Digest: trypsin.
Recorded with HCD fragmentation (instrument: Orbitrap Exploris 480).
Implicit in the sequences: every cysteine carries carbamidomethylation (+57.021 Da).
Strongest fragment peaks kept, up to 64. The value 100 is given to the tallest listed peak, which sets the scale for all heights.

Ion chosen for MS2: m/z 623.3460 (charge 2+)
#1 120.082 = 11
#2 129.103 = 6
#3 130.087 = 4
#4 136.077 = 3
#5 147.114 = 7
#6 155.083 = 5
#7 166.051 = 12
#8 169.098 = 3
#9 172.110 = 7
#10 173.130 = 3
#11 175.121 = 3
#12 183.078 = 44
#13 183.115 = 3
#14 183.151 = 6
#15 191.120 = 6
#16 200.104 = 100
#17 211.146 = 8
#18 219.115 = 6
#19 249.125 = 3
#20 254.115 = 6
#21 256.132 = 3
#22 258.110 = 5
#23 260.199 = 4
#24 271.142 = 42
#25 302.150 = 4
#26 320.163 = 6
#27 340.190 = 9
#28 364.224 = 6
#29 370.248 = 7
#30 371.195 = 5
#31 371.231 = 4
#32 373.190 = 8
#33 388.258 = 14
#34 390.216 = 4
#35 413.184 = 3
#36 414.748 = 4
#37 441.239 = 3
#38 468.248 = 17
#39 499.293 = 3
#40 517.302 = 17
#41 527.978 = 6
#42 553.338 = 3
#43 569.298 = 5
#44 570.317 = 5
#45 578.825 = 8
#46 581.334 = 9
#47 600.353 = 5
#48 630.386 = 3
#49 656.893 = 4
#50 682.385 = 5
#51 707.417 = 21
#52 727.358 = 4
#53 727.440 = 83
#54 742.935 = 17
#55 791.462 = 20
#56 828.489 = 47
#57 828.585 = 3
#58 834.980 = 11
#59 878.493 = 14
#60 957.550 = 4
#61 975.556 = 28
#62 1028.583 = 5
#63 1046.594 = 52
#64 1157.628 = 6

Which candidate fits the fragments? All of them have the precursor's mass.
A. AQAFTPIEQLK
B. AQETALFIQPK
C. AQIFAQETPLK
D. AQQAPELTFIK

Candidate A, AQAFTPIEQLK.

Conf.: 99%
Annotation:
147.114: y1
260.199: y2
388.258: y3
517.302: y4
630.386: y5
727.440: y6
364.224: y6++
828.489: y7
414.748: y7++
975.556: y8
1046.594: y9
200.104: b2
271.142: b3
129.103: y1-H2O
130.087: y1-NH3
370.248: y3-H2O
371.231: y3-NH3
499.293: y4-H2O
957.550: y8-H2O
1028.583: y9-H2O
1157.628: y10-NH3
578.825: y10-H2O++
183.078: b2-NH3
254.115: b3-NH3
172.110: a2
183.151: int PI-CO
191.120: int AF-CO
211.146: int PI
219.115: int AF
249.125: int FT
258.110: int EQ
302.150: int AFT-H2O
320.163: int AFT
340.190: int PIE
371.195: int IEQ
441.239: int TPIE
468.248: int PIEQ
581.334: int PIEQL
120.082: imm. F